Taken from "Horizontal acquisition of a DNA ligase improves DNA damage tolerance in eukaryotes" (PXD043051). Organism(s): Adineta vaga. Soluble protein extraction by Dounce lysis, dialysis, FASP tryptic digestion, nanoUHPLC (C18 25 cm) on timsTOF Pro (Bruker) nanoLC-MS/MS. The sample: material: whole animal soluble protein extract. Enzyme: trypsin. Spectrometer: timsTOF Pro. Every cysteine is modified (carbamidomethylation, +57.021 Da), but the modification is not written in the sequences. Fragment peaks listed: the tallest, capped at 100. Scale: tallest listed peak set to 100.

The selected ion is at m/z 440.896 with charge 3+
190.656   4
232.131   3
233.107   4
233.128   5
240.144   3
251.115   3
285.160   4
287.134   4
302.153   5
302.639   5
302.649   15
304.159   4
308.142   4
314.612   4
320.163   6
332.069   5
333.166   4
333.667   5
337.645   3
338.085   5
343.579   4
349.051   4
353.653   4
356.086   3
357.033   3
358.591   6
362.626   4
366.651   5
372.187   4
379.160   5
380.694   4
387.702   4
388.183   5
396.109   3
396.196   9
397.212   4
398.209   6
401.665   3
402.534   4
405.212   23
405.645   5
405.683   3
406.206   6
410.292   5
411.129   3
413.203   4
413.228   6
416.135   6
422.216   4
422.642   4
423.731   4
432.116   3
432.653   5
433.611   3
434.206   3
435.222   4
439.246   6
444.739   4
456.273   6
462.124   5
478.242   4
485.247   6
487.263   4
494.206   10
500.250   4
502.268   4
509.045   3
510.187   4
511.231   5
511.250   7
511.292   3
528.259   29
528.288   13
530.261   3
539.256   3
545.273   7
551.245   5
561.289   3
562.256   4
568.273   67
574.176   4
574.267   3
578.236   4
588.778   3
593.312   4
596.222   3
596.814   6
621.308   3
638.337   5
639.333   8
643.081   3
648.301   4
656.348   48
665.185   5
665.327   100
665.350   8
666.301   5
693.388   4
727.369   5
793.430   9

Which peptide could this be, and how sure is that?
1. QRQDKPYTER [99%]

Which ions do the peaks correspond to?
y5+ (665.327), y4+ (568.273), b5+ (656.348), b4+ (528.259), y3+ (405.212), internal RQDK (528.288), y6+ (793.430), b3-NH3+ (396.196), b5-NH3+ (639.333), b3+ (413.228), b5-NH3++ (320.163), y9++ (596.814), y9+++ (398.209), y4-NH3+ (551.245), y3-NH3+ (388.183), b4-NH3+ (511.231), b5-H2O+ (638.337), y5-NH3+ (648.301), y5++ (333.166), internal QDK (372.187), b8-H2O++ (500.250), y6++ (397.212), y2-NH3+ (287.134), prec-NH3+++ (435.222), y2+ (304.159)